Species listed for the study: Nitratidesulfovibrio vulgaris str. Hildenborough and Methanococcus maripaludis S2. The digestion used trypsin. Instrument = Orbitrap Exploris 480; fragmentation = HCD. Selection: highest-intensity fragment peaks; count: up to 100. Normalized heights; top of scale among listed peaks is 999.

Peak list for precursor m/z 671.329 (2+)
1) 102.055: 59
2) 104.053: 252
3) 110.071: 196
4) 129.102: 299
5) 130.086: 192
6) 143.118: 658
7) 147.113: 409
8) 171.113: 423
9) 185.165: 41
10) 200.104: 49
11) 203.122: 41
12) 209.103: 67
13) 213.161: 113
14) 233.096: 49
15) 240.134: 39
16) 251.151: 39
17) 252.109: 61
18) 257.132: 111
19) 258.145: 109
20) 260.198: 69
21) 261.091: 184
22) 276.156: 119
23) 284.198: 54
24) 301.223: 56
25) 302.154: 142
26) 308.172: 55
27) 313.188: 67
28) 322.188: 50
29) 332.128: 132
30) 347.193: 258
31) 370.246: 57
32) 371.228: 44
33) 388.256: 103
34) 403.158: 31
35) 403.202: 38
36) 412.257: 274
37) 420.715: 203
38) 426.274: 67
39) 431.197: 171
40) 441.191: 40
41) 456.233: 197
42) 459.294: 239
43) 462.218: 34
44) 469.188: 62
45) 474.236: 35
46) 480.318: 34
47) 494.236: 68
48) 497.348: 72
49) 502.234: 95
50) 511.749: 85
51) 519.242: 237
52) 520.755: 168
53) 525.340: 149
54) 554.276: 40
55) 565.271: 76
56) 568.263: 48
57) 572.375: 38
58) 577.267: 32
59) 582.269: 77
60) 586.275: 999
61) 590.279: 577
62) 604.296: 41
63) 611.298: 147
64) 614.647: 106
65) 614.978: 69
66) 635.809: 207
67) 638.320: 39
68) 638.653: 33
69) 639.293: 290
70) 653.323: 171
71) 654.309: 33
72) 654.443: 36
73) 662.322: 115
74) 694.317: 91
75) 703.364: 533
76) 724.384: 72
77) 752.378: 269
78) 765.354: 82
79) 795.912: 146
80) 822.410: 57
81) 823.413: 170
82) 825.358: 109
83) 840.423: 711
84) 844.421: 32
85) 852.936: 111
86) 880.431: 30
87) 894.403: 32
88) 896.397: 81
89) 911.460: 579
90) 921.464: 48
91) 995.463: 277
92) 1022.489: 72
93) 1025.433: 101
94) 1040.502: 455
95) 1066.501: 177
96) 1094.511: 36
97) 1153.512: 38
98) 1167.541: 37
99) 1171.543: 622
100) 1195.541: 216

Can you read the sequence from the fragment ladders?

Given a precursor m/z of 671.329 and a charge of 2+, the neutral mass equals 1340.643 Da.

y ladder, starting at 19.018 for water plus a proton, read from the C-terminus:
y1 147.113: +128.095 = K
y2 276.156: +129.043 = E
y3 347.193: +71.037 = A
y4 462.218: +115.025 = D
y5 519.242: +57.024 = G
y6 590.279: +71.037 = A
y7 703.364: +113.085 = L/I
y8 840.423: +137.059 = H
y9 911.460: +71.037 = A
y10 1040.502: +129.042 = E
y11 1171.543: +131.041 = M
Between the last y ion and the whole peptide (MH+): 170.11 = a gap that may be A + V, or G + L/I (this step gives no order)

b series, read from the N-terminus, beginning at a proton (1.007):
b2 171.113: +170.106 = a gap that may be A + V, or G + L/I (this step gives no order)
b3 302.154: +131.041 = M
b4 431.197: +129.043 = E
b5 502.234: +71.037 = A
b6 639.293: +137.059 = H
b7 752.378: +113.085 = L/I
b8 823.413: +71.035 = A
b9 880.431: +57.018 = G
b10 995.463: +115.032 = D
b11 1066.501: +71.038 = A
b12 1195.541: +129.040 = E
(MH+ - H2O) less the final b ion: 128.10 = K

Combined: <170.106>MEAHLAGDAEK. These steps give only the mass of each gap. Any L could be I.

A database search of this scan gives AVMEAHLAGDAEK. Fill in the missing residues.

AV weighs 170.106, for the gap of 170.106.
Total: 1340.639 Da calculated, 1340.643 Da from the precursor.

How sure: very high, 99%
Peak assignments: 147.113 y1, 276.156 y2, 347.193 y3, 462.218 y4, 519.242 y5, 590.279 y6, 703.364 y7, 840.423 y8, 420.715 y8^2, 911.460 y9, 456.233 y9^2, 1040.502 y10, 520.755 y10^2, 1171.543 y11, 586.275 y11^2, 635.809 y12^2, 171.113 b2, 302.154 b3, 431.197 b4, 502.234 b5, 639.293 b6, 752.378 b7, 823.413 b8, 880.431 b9, 995.463 b10, 1066.501 b11, 1195.541 b12, 129.102 y1-H2O, 130.086 y1-NH3, 258.145 y2-H2O, 822.410 y8-H2O, 1022.489 y10-H2O, 511.749 y10-H2O^2, 577.267 y11-H2O^2, 403.202 b8-H2O^2, 143.118 a2, 474.236 a5, 611.298 a6, 724.384 a7, 1167.541 a12, 662.322 prec-H2O^2, 209.103 internal AH, 233.096 internal ME-CO, 251.151 internal HL, 261.091 internal ME, 322.188 internal AHL, 332.128 internal MEA, 469.188 internal MEAH, 102.055 imm(E), 104.053 imm(M), 110.071 imm(H)